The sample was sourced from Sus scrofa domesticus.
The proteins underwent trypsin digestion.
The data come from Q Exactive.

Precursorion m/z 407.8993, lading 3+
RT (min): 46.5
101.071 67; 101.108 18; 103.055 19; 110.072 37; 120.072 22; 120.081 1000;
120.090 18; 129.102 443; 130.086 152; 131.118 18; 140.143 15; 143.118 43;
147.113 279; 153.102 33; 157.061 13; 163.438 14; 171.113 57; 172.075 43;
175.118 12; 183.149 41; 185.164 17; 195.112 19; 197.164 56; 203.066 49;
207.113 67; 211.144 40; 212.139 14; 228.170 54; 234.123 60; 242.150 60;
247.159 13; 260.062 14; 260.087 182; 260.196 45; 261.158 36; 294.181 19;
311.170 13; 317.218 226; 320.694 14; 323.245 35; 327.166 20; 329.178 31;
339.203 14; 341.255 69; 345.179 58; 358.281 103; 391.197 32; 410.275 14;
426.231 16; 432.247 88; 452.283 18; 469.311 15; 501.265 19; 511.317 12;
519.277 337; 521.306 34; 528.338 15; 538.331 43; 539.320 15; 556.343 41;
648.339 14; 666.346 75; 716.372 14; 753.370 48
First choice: KVLQSFSDGLK (99%)
Formula: C55H92N14O17 | Monoisotopic mass: 1220.6765 Da | Backbone bonds with an ion: 9 of 10 | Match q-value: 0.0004 | Measured neutral mass: 1220.676 Da | Order taken from the database: K1-V2
Annotation: 101.07 is Imm-Q, 101.11 is a1+, 120.08 is Imm-F, 129.10 is y1-H2O+, 130.09 is y1-NH3+, 143.12 is internal GL-CO, 147.11 is y1+, 171.11 is internal GL, 203.07 is internal SD, 211.14 is b2-NH3+, 228.17 is b2+, 242.15 is internal LQ, 260.09 is internal SDG, 260.20 is y2+, 317.22 is y3+, 323.25 is b3-H2O+, 341.26 is b3+, 432.25 is y4+, 452.28 is b4-NH3+, 469.31 is b4+, 501.27 is y5-H2O+, 519.28 is y5+, 538.33 is b5-H2O+, 539.32 is b5-NH3+, 556.34 is b5+, 648.34 is y6-H2O+, 666.35 is y6+, 753.37 is y7+